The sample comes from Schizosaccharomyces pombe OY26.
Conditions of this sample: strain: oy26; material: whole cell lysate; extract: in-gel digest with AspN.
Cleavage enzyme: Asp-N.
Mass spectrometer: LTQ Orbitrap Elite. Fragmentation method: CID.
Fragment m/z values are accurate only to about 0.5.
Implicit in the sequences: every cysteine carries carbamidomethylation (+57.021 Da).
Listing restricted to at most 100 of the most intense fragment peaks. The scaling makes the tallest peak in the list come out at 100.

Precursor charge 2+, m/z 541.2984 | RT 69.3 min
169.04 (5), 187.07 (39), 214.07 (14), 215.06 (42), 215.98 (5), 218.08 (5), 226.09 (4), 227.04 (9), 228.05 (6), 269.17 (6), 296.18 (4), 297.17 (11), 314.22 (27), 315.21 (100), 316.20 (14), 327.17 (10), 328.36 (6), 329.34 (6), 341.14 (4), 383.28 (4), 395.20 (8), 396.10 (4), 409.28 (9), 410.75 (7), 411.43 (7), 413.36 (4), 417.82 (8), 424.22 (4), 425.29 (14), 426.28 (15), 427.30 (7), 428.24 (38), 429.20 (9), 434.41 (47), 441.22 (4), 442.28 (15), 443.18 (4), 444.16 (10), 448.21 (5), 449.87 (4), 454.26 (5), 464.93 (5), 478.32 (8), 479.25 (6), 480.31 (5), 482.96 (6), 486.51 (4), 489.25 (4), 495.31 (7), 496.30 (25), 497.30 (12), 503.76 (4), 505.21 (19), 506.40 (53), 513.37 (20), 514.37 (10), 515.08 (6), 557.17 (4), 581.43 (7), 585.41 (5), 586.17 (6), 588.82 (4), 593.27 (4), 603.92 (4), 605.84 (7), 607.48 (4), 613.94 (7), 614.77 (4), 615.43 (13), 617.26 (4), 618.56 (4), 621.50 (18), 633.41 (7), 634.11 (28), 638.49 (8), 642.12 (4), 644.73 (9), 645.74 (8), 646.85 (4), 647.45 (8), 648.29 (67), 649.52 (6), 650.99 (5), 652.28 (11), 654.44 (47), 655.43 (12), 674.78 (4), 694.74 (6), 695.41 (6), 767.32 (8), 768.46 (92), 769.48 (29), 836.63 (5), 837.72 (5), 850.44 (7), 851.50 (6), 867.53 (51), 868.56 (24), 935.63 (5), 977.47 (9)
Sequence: DVVNIPEPAK [probable, 95%] / DVVNPIEPAK [unlikely, 5%]
Error: +0.7 ppm | Intensity explained: 50% | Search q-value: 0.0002 | Source protein: Putative alanine aminotransferase (alt1, Q10334) | Position in protein: 325-334 | Order taken from the database: D1-V2, I5-P6
Fragment assignments (first sequence): y3 315.21, y7 768.46, y8 867.53, y6 654.44, y8(2+) 434.41, b2 215.06, a2 187.07, b4 428.24, y7 13C 769.48, b3 314.22, y8 13C 868.56, a5 513.37, y4-H2O 426.28, y8-H2O(2+) 425.29, y6 13C 655.43, y3-H2O 297.17, y4 444.16, b4 13C 429.20, b6 638.49, b7 767.32, y2 218.08, b9 935.63, b3-H2O 296.18